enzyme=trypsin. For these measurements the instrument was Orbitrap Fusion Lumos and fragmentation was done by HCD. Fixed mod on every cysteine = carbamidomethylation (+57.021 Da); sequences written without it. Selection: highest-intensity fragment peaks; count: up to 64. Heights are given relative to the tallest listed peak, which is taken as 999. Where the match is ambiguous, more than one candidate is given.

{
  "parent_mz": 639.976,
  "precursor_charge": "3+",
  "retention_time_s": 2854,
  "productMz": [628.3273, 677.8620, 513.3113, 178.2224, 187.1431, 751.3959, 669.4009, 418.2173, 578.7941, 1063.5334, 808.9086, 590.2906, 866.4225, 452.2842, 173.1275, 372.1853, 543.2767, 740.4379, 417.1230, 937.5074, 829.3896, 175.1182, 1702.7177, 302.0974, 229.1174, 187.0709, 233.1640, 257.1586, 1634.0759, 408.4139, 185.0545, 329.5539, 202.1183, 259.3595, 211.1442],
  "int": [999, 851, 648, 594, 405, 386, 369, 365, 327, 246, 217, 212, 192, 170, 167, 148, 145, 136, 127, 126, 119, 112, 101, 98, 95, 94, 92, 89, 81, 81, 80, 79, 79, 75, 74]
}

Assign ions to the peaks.
175.1182 y1 | 187.0709 b2 | 229.1174 int(LD) | 302.0974 b3 | 417.1230 b4 | 418.2173 y3 | 543.2767 y9 2+ | 578.7941 y10 2+ | 628.3273 y11 2+ | 677.8620 y12 2+ | 751.3959 y13 2+ | 808.9086 y14 2+ | 866.4225 y15 2+

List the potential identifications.
ADDDFVVAPGERLDWGR, probability 99%

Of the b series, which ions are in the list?
b2, b3 and b4.

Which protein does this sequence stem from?
Pyrimidine permease RutG (MSMEG_0810, A0QQM7), residues 13 to 29.

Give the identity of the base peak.
m/z 628.3273 is assigned as y11 2+, that is, the last 11 residues (VAPGERLDWGR), charge 2+.